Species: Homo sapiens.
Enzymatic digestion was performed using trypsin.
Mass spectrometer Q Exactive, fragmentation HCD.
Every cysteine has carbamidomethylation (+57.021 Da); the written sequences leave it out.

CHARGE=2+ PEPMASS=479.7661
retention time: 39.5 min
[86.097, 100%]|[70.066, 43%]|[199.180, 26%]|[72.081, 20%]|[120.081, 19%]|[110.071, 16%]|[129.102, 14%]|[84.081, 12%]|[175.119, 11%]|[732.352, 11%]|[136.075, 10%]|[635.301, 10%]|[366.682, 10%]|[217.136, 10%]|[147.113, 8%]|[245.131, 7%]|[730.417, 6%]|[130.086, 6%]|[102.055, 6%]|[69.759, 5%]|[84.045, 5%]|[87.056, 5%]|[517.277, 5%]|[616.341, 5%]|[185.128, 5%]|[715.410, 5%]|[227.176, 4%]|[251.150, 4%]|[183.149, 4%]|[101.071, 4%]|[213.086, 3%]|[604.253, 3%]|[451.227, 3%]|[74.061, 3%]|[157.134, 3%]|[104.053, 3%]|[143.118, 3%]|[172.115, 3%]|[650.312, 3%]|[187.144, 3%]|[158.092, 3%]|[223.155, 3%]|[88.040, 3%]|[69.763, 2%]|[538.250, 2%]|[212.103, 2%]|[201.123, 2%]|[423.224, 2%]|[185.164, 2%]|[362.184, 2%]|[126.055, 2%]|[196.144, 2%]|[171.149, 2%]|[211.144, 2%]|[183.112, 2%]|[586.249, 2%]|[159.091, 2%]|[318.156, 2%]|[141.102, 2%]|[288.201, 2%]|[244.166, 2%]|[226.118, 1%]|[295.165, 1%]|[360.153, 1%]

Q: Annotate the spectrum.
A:
86.097  immonium L/I
70.066  immonium P
199.180  a(2)
120.081  immonium F
129.102  y(1)-H2O
84.081  immonium K-NH3
732.352  y(6)
635.301  y(5)
366.682  y(6)^2+
147.113  y(1)
130.086  y(1)-NH3
102.055  immonium E
84.045  immonium E-H2O
227.176  b(2)
183.149  internal-LP-CO
213.086  internal-PD
88.040  immonium D
538.250  y(4)
423.224  y(3)
211.144  internal-LP
586.249  internal-PPDFE
318.156  y(5)^2+
360.153  internal-PDF

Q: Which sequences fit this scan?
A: LLPPDFEK, 0.99

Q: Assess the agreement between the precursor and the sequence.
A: The m/z calculates to 479.7658, so the error is +0.5 ppm.

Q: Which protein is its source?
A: SH3 domain-containing kinase-binding protein 1 (SH3KBP1, Q96B97), residues 325 to 332.